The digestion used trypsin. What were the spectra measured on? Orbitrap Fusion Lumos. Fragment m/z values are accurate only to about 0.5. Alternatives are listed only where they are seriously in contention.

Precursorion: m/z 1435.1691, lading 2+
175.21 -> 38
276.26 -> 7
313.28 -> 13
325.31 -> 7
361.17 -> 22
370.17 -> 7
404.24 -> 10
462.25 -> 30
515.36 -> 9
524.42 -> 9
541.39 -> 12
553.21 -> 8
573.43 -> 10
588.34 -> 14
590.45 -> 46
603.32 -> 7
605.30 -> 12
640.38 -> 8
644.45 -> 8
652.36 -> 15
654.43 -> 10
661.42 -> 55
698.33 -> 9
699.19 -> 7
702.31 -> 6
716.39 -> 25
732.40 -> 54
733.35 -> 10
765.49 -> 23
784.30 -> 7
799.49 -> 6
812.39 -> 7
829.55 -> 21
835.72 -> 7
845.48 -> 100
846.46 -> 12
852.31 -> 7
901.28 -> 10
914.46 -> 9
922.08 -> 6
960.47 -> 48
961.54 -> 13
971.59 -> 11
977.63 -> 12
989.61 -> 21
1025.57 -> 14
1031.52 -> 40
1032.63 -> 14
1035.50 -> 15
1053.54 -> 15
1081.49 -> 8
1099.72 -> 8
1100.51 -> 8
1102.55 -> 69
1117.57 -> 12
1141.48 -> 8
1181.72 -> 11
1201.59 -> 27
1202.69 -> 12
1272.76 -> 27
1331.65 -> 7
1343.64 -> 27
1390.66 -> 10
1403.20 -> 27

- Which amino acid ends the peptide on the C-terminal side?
  Residue: arginine (R).

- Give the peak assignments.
  y1 (175.21); y3 (361.17); y4 (462.25); y5 (590.45); y6 (661.42); y7 (732.40); y8 (845.48); y9 (960.47); y10 (1031.52); y11 (1102.55); y12 (1201.59); y13 (1272.76); y14 (1343.64); y19^2 (977.63); y22^2 (1141.48); b3 (313.28); b5 (588.34); b6 (716.39); b7 (829.55); b9 (1053.54); b10 (1181.72); b14^2 (799.49); y6-NH3 (644.45); b6-H2O (698.33); b7-NH3 (812.39); b9-H2O (1035.50); a9 (1025.57); y7 M+1 (733.35); y8 M+1 (846.46); y9 M+1 (961.54); y10 M+1 (1032.63); y12 M+1 (1202.69)

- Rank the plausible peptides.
  LAQM[Oxidation]QQLSHQDDDAAVAADLAAQTGER [99%]

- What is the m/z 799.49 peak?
  That peak, m/z 799.49, is b14^2: the first 14 residues (LAQMQQLSHQDDDA), charge 2+.

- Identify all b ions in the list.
  b3, b5, b6, b7, b9, b10 and b14.